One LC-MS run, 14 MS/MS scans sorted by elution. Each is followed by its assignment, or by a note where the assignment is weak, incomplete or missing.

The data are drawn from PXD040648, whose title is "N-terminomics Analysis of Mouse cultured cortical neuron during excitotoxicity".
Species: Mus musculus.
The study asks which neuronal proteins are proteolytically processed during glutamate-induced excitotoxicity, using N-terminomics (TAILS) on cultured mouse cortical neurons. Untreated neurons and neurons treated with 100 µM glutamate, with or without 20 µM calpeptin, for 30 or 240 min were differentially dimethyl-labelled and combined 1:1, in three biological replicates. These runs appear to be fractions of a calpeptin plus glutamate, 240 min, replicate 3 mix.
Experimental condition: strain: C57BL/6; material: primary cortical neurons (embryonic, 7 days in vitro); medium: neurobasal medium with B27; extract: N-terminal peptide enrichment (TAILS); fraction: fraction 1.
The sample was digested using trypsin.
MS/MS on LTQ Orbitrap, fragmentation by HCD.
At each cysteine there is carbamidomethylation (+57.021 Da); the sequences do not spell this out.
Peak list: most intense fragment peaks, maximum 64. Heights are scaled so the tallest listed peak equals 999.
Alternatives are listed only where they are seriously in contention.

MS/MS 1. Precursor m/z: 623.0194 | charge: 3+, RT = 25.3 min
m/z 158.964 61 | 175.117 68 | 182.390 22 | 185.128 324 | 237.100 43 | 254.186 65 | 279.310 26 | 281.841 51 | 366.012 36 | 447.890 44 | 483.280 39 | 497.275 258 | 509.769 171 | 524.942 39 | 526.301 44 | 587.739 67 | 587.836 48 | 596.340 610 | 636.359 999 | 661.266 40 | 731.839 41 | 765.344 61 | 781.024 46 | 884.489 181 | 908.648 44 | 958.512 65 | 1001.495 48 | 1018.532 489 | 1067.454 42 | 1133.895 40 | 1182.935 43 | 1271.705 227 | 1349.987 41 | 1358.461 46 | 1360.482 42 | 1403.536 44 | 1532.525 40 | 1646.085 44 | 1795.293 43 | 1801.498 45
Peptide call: (+28.03)-APK(+28.03)QDPK(+28.03)PK(+28.03)FQEGER
Confidence: possible, 40%
Precursor neutral mass: 1866.036 Da
Explained peaks: {"175.117": "y1", "237.100": "y4-17^2", "254.186": "int(PK(+28.03))", "497.275": "int(PK(+28.03)QD)", "509.769": "y8^2", "587.836": "y9^2", "596.340": "b5", "636.359": "y10^2", "884.489": "y14^2", "1018.532": "y8", "1271.705": "y10"}

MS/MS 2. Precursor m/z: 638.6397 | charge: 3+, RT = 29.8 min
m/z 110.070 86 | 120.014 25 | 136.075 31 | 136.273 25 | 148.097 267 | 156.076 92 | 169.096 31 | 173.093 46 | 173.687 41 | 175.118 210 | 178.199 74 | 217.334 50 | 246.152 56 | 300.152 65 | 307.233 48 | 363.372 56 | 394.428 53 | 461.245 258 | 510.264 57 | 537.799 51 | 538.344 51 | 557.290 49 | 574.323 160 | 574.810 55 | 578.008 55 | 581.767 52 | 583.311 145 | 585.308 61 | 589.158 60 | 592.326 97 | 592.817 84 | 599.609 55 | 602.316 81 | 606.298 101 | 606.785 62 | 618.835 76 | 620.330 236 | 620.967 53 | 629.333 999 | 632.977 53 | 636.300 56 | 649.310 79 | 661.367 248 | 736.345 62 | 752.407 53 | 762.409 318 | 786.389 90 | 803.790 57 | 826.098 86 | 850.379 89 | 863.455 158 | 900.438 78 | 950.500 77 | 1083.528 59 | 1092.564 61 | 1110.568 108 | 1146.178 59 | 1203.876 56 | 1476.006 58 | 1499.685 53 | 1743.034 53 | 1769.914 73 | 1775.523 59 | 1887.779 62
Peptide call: (+28.03)-M(+15.99)K(+28.03)EGMSNNSTTSISQAR
Confidence: possible, 60%
Runners-up: (+28.03)-MK(+28.03)EGM(+15.99)SNNSTTSISQAR (unlikely, 25%)
Protein match: Guanine nucleotide-binding protein G(I)/G(S)/G(O) subunit gamma-4 (Gng4, P50153)
Protein positions: 1-17
Taxon: Mus musculus
Precursor neutral mass: 1912.897 Da
Explained peaks (top candidate): {"175.118": "y1", "246.152": "y2", "461.245": "b3", "574.323": "y5", "585.308": "b5-64", "632.977": "parent-17^3", "649.310": "b5", "661.367": "y6", "736.345": "b6", "762.409": "y7", "850.379": "b7", "863.455": "y8", "950.500": "y9"}

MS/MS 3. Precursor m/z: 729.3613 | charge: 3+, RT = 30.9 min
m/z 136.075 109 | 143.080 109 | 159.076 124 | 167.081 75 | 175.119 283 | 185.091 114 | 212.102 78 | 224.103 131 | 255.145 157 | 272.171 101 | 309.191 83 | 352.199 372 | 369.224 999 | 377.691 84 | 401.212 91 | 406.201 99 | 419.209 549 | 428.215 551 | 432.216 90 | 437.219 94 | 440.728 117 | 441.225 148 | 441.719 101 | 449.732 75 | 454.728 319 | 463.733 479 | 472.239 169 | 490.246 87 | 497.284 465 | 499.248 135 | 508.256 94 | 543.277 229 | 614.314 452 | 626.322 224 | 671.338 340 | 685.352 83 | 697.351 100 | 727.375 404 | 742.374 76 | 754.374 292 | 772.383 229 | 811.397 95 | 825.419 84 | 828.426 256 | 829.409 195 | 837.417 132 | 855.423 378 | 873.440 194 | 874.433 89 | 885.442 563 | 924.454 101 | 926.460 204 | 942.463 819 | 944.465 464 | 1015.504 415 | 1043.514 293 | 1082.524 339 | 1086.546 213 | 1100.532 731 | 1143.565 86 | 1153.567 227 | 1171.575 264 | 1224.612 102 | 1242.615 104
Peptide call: GEK(+28.03)EAAGTTAAAGTGGTTEQPPR
Confidence: probable, 85%
PTMs: dimethylation on K3
Matched intensity: 80%
Bond coverage: 19 of 22
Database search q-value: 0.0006
Protein match: U4/U6.U5 tri-snRNP-associated protein 1 (Sart1, Q9Z315)
Protein positions: 9-31
Taxon: Mus musculus
Precursor neutral mass: 2185.062 Da
Explained peaks: {"143.080": "int(AA)", "159.076": "a2", "175.119": "y1", "255.145": "y2-17", "272.171": "y2", "352.199": "y3-17", "369.224": "y3", "377.691": "b8-18^2", "406.201": "y7-17^2", "428.215": "b9-18^2", "437.219": "b9^2", "463.733": "b10-18^2", "472.239": "b4", "497.284": "y4", "499.248": "b11-18^2", "508.256": "b11^2", "543.277": "b5", "614.314": "b6", "626.322": "y5", "671.338": "b7", "727.375": "y6", "754.374": "b8-18", "772.383": "b8", "811.397": "y7-17", "828.426": "y7", "855.423": "b9-18", "873.440": "b9", "885.442": "y8", "924.454": "y9-18", "926.460": "b10-18", "942.463": "y9", "944.465": "b10", "1015.504": "b11", "1043.514": "y10", "1082.524": "y11-18", "1086.546": "b12", "1100.532": "y11", "1143.565": "b13", "1153.567": "y12-18", "1171.575": "y12", "1242.615": "y13"}

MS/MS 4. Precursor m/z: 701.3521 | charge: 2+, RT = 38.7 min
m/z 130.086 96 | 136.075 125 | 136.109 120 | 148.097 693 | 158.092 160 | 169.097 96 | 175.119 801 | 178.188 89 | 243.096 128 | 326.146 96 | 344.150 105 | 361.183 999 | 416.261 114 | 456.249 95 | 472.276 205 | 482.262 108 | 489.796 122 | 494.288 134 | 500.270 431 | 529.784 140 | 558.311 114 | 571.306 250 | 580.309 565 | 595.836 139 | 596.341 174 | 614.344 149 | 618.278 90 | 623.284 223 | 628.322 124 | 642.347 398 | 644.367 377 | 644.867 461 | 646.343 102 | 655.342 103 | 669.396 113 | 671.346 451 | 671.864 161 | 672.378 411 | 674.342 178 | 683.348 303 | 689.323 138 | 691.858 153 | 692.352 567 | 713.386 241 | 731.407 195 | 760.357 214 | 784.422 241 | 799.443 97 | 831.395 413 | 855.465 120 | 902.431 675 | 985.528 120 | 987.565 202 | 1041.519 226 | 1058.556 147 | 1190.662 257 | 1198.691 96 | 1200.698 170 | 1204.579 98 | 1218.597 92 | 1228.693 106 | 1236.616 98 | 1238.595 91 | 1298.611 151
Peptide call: unidentified
Precursor neutral mass: 1400.690 Da

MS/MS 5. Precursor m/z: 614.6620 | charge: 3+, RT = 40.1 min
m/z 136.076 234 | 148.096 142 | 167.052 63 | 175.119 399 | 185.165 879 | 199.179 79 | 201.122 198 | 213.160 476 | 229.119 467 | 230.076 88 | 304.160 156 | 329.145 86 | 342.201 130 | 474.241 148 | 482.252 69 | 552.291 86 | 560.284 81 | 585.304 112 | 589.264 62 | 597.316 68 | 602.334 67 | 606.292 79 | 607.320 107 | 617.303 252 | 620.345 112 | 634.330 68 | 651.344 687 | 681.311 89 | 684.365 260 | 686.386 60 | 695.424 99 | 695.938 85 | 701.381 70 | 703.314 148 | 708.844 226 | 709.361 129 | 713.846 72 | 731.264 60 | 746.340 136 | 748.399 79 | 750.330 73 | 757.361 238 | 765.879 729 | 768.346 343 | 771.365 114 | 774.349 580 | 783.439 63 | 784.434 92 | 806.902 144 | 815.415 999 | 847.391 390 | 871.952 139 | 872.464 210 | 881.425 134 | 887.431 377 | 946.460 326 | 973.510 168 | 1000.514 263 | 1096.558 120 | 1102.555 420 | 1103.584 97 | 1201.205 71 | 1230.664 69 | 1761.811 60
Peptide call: VLVNDAQK(+28.03)VTEGQQER
Confidence: probable, 85%
PTMs: dimethylation on K8
Matched intensity: 50%
Bond coverage: 12 of 15
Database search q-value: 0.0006
Protein match: Transcription intermediary factor 1-beta (Trim28, Q62318)
Protein positions: 313-328
Taxon: Mus musculus
Precursor neutral mass: 1840.964 Da
Explained peaks: {"175.119": "y1", "185.165": "a2", "201.122": "int(VT)", "213.160": "b2", "230.076": "int(ND)", "304.160": "y2", "329.145": "int(VND)", "560.284": "y4", "607.320": "y10-17^2", "617.303": "y5", "651.344": "y11^2", "746.340": "y6", "757.361": "y13-17^2", "765.879": "y13^2", "806.902": "y14-17^2", "815.415": "y14^2", "847.391": "y7", "871.952": "y15^2", "946.460": "y8", "1230.664": "y10"}

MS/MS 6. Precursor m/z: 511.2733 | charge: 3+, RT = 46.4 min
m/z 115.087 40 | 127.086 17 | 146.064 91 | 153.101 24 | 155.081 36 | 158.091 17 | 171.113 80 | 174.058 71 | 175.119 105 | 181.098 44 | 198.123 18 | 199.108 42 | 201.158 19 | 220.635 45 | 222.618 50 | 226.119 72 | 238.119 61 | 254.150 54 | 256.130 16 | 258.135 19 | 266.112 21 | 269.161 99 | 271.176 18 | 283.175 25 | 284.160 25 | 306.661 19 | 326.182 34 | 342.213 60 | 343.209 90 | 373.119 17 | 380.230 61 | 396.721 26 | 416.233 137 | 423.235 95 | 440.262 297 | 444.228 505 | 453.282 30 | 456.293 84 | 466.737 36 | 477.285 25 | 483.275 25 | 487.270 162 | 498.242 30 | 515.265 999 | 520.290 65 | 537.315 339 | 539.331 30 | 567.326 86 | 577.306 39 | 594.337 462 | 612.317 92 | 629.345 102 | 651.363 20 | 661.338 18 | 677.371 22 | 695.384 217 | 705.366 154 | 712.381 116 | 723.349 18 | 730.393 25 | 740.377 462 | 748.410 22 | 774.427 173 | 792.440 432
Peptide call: MNK(+70.04)APQPTGPPPAR
Confidence: likely, 70%
Precursor neutral mass: 1530.798 Da
Explained peaks: {"127.086": "int(GP-28)", "155.081": "int(GP)", "158.091": "y1-17", "171.113": "int(PT-28)", "175.119": "y1", "181.098": "int(PT-18)", "198.123": "int(PQ-28)", "199.108": "int(PT)", "220.635": "y4^2", "222.618": "b3^2", "226.119": "int(PQ)", "238.119": "int(PTG-18)", "256.130": "int(PTG)", "258.135": "b4^2", "269.161": "y5^2", "306.661": "b5^2", "326.182": "y3-17", "343.209": "y3", "396.721": "y8^2", "416.233": "a3", "423.235": "y4-17", "440.262": "y4", "444.228": "b3", "487.270": "a4", "498.242": "b4-17", "515.265": "b4", "520.290": "y5-17", "537.315": "y5", "577.306": "y6-17", "594.337": "y6", "612.317": "b5", "677.371": "y7-18", "695.384": "y7", "712.381": "a6", "723.349": "b6-17", "740.377": "b6", "774.427": "y8-18", "792.440": "y8"}

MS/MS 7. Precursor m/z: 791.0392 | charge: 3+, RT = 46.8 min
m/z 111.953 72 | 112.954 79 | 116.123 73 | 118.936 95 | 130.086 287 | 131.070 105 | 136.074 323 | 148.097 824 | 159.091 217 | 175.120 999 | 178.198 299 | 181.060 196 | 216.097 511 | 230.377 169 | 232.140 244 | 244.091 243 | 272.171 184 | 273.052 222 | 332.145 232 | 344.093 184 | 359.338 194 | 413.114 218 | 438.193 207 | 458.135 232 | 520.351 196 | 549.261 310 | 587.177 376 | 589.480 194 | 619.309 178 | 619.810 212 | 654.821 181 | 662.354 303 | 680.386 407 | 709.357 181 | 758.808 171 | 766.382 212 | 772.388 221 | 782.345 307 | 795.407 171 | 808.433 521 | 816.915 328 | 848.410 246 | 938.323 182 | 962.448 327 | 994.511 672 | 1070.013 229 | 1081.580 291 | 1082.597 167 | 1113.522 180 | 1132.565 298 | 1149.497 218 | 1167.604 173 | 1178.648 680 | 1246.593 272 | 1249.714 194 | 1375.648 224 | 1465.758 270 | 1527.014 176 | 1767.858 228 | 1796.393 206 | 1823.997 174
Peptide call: SQGTYSDTK(+14.02)E(+14.02)NGINGELTSADR
Confidence: unlikely, 30%
Runners-up: SQGTYSD(+14.02)TK(+14.02)ENGINGELTSADR (unlikely, 5%)
Precursor neutral mass: 2370.096 Da
Explained peaks (top candidate): {"136.074": "immonium Y", "175.120": "y1", "216.097": "b2", "549.261": "y5", "662.354": "y6", "766.382": "y14^2", "782.345": "b15-17^2", "816.915": "y15^2", "848.410": "y8", "962.448": "y9", "1070.013": "y20-17^2", "1132.565": "y11", "1246.593": "y12"}

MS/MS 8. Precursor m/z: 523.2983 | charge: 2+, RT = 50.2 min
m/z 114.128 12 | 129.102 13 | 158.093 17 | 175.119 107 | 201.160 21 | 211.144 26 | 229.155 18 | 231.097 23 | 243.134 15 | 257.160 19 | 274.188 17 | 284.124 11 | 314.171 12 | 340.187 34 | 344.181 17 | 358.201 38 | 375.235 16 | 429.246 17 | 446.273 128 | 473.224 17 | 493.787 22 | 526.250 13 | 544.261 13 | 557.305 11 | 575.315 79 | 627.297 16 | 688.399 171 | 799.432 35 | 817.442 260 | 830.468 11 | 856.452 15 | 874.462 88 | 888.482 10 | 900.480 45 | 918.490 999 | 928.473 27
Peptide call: unassigned
Precursor neutral mass: 1044.582 Da

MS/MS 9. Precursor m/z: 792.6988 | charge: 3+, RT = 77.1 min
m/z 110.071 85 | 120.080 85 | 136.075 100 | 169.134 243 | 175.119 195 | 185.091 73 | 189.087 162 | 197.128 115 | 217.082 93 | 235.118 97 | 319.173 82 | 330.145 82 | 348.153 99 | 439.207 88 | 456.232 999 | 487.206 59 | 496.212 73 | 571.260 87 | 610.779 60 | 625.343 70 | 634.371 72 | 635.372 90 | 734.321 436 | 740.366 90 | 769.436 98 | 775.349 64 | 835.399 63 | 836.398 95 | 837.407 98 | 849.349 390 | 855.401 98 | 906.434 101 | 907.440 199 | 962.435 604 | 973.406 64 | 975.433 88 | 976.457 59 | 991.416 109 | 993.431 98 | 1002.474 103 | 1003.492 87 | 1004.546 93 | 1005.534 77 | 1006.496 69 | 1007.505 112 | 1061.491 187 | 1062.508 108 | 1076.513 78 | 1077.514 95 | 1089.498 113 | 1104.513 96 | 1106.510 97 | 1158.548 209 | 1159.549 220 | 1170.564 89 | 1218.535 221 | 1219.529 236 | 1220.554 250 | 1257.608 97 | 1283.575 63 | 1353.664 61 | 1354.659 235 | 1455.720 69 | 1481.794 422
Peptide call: unknown
Precursor neutral mass: 2375.075 Da

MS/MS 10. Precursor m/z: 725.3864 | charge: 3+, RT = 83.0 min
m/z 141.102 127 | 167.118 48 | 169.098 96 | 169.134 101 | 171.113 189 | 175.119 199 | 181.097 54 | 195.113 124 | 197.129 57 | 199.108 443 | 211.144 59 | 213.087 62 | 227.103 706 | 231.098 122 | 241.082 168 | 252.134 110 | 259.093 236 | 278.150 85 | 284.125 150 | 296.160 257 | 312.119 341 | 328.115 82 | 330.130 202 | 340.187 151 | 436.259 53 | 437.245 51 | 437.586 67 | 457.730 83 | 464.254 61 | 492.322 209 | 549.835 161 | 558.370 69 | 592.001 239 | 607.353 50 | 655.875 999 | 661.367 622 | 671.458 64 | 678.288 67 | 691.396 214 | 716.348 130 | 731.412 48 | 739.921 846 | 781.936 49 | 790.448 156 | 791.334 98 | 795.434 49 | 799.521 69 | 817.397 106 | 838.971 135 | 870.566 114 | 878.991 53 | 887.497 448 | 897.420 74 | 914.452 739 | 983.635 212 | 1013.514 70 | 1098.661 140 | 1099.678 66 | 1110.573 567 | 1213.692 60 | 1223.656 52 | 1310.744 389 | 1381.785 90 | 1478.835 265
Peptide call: EEAAPPTPAPDDLAQLK(+28.03)NLR
Confidence: probable, 85%
PTMs: dimethylation on K17
Matched intensity: 64%
Bond coverage: 15 of 19
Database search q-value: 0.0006
Protein match: Protein LYRIC (Mtdh, Q80WJ7)
Protein positions: 90-109
Taxon: Mus musculus
Precursor neutral mass: 2173.137 Da
Explained peaks: {"141.102": "int(AP-28)", "167.118": "int(PP-28)", "169.098": "int(AP)", "171.113": "int(PT-28)", "175.119": "y1", "181.097": "int(PT-18)", "195.113": "int(PP)", "199.108": "int(PT)", "213.087": "int(PD)", "231.098": "a2", "241.082": "b2-18", "259.093": "b2", "278.150": "int(PPT-18)", "284.125": "int(APD)", "296.160": "int(PPT)", "312.119": "b3-18", "328.115": "int(PDD)", "330.130": "b3", "464.254": "int(PPTPA)", "492.322": "y8^2", "549.835": "y9^2", "558.370": "y4", "607.353": "y10^2", "655.875": "y11^2", "671.458": "y5", "691.396": "y12^2", "731.412": "y13-17^2", "739.921": "y13^2", "781.936": "y14-17^2", "790.448": "y14^2", "799.521": "y6", "838.971": "y15^2", "878.991": "y16-17^2", "887.497": "y16^2", "983.635": "y8", "1098.661": "y9", "1213.692": "y10", "1310.744": "y11", "1381.785": "y12", "1478.835": "y13"}

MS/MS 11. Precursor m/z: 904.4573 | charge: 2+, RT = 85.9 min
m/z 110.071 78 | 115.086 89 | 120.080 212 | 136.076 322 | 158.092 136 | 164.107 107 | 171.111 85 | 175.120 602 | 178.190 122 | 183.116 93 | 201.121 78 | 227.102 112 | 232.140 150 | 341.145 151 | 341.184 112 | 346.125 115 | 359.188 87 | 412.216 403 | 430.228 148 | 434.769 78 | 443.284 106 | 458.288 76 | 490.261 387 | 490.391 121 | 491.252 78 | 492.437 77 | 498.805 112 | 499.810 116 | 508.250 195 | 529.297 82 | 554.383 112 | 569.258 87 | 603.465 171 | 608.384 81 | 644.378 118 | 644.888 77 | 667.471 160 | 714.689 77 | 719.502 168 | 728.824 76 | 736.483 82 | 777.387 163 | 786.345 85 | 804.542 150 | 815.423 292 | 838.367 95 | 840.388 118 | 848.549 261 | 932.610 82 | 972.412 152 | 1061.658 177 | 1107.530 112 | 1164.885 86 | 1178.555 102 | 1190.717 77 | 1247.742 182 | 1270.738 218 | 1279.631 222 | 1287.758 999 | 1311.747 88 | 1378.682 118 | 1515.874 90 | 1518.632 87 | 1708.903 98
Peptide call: (+28.03)-AATSAVTAYEPLDSLDR
Confidence: probable, 90%
PTMs: dimethylation on the N-terminus
Matched intensity: 30%
Bond coverage: 9 of 16
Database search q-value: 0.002
Protein match: RNA-binding protein 15 (Rbm15, Q0VBL3)
Protein positions: 599-615
Taxon: Mus musculus
Precursor neutral mass: 1806.900 Da
Explained peaks: {"136.076": "immonium Y", "158.092": "y1-17", "171.111": "b2", "175.120": "y1", "341.184": "b4-18", "359.188": "b4", "412.216": "b5-18", "430.228": "b5", "490.261": "y4", "529.297": "b6", "815.423": "y7", "1107.530": "y9", "1178.555": "y10", "1378.682": "y12"}

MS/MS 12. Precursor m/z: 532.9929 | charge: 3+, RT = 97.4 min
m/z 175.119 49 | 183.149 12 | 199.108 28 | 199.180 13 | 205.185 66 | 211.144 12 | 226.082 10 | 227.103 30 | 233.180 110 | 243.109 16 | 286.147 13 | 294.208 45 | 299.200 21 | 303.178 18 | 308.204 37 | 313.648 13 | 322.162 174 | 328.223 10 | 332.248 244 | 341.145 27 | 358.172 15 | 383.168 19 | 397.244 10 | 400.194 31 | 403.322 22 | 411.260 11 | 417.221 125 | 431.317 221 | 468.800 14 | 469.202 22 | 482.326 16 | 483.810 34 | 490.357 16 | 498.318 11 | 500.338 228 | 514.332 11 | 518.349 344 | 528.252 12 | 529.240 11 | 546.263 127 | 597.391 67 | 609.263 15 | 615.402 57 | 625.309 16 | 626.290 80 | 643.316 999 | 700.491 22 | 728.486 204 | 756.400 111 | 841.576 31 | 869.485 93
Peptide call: (+32.06)-SIVVSPILIPENQR
Confidence: probable, 90%
PTMs: a deuterated dimethyl label on the N-terminus
Matched intensity: 93%
Bond coverage: 12 of 13
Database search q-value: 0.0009
Precursor neutral mass: 1595.957 Da
Explained peaks: {"175.119": "y1", "183.149": "int(PI-28)", "199.108": "int(PE-28)", "205.185": "a2", "211.144": "int(PI)", "227.103": "int(PE)", "233.180": "b2", "243.109": "int(NQ)", "303.178": "y2", "313.648": "y5-17^2", "322.162": "y5^2", "332.248": "b3", "341.145": "int(PEN)", "397.244": "int(VSPI)", "400.194": "y3-17", "403.322": "a4", "411.260": "int(SPIL)", "417.221": "y3", "431.317": "b4", "469.202": "int(PENQ)", "490.357": "a5", "500.338": "b5-18", "518.349": "b5", "528.252": "y4-18", "529.240": "y4-17", "546.263": "y4", "597.391": "b6-18", "615.402": "b6", "625.309": "y5-18", "626.290": "y5-17", "643.316": "y5", "700.491": "a7", "728.486": "b7", "756.400": "y6", "841.576": "b8", "869.485": "y7"}

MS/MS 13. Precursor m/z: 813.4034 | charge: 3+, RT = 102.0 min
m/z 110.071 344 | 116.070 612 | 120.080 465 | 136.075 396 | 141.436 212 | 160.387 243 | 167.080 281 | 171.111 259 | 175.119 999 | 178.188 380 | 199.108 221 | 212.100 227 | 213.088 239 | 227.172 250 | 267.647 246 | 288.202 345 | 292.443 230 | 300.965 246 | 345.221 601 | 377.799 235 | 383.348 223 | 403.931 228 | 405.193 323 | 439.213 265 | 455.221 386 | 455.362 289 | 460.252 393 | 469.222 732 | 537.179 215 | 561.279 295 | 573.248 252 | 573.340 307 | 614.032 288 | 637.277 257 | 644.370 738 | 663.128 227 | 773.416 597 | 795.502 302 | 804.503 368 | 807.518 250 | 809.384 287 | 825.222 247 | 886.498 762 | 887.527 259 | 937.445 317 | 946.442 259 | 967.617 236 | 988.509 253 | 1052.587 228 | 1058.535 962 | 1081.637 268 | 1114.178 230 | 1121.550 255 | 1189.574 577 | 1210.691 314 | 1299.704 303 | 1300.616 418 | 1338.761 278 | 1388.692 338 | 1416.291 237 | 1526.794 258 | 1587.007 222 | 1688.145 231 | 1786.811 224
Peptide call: unidentified
Precursor neutral mass: 2437.188 Da

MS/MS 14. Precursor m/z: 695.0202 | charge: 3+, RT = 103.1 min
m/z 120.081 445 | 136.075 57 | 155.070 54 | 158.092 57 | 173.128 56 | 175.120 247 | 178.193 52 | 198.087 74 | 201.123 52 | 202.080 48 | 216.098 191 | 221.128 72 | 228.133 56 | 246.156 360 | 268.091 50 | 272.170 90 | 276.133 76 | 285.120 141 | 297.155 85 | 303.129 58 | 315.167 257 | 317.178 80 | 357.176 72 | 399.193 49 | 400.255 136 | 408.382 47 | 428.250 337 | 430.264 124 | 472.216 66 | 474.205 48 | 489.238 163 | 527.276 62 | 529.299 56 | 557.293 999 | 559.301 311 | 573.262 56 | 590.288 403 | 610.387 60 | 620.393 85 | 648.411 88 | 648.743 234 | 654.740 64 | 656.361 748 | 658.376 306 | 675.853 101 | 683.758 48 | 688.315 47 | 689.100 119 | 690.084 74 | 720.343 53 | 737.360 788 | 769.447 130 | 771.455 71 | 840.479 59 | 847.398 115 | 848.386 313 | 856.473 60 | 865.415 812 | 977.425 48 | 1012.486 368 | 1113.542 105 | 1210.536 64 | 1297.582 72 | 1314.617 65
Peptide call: (+28.03)-ATNIEVLSNTFQFTNEAR
Confidence: probable, 90%
PTMs: dimethylation on the N-terminus
Matched intensity: 76%
Bond coverage: 15 of 17
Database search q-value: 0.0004
Protein match: Cold shock domain-containing protein E1 (Csde1, Q91W50)
Protein positions: 331-348
Taxon: Mus musculus
Precursor neutral mass: 2082.039 Da
Explained peaks: {"120.081": "immonium F", "158.092": "y1-17", "173.128": "a2", "175.120": "y1", "198.087": "int(TN-18)", "201.123": "b2", "202.080": "int(SN)", "216.098": "int(TN)", "228.133": "int(NI)", "246.156": "y2", "276.133": "int(FQ)", "285.120": "int(SNT-18)", "297.155": "b3-18", "303.129": "int(SNT)", "315.167": "b3", "357.176": "int(NIE)", "400.255": "a4", "428.250": "b4", "472.216": "y4-17", "489.238": "y4", "529.299": "a5", "557.293": "b5", "573.262": "y5-17", "590.288": "y5", "656.361": "b6", "737.360": "y6", "769.447": "b7", "847.398": "y7-18", "848.386": "y7-17", "856.473": "b8", "865.415": "y7", "1012.486": "y8", "1113.542": "y9", "1210.536": "y10-17", "1297.582": "y11-17", "1314.617": "y11"}